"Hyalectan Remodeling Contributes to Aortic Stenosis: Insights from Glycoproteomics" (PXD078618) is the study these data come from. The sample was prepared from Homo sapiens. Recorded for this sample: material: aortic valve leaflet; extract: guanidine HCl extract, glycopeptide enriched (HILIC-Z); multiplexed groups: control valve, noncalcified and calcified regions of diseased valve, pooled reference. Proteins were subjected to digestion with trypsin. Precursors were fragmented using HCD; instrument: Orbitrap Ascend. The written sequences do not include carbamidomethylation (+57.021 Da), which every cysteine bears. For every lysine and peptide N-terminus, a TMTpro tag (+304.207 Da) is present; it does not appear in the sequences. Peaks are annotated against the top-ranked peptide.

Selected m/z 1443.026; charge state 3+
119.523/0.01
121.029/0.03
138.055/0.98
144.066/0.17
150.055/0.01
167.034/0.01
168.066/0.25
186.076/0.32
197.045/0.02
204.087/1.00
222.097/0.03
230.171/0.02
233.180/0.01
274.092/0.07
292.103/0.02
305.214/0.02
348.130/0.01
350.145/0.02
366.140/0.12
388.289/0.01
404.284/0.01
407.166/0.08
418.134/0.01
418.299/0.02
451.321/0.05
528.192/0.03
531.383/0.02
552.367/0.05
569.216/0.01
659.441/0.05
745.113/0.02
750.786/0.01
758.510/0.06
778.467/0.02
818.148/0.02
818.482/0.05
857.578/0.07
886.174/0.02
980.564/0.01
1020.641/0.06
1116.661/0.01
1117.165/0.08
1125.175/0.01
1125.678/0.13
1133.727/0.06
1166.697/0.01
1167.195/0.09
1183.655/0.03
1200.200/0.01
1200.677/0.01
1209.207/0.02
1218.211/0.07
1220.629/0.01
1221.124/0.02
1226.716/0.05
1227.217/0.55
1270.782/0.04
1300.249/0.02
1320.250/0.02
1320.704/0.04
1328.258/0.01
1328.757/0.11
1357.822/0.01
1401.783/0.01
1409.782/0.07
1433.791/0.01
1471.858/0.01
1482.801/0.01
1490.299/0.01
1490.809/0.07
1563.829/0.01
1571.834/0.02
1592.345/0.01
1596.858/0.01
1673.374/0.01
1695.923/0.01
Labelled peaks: 138.055 (oxonium HexNAc fragment), 144.066 (oxonium HexNAc fragment), 168.066 (oxonium HexNAc-2H2O), 186.076 (oxonium HexNAc-H2O), 204.087 (oxonium HexNAc), 305.214 (cleaved tag), 366.140 (oxonium HexHexNAc), 418.299 (b1), 451.321 (y1), 528.192 (oxonium Hex2HexNAc), 531.383 (b2), 552.367 (y2), 659.441 (b3), 750.786 (Y0^3), 758.510 (b4), 818.482 (Y1^3), 857.578 (b5), 886.174 (Y2^3), 980.564 (y6), 1020.641 (b6), 1125.678 (Y0^2), 1133.727 (b7), 1227.217 (Y1^2), 1270.782 (b8), 1300.249 (Y1+Fuc^2), 1328.757 (Y2^2), 1357.822 (b9), 1401.783 (Y2+Fuc^2), 1409.782 (Y3^2), 1471.858 (b10), 1490.809 (Y4^2), 1571.834 (Y5^2)
Proposed peptide: LLQVVYLHSNNITK, glycosylated (about 2077 Da of glycan, composition uncertain) - highly likely, 90%
Precursor neutral mass: 4326.056 Da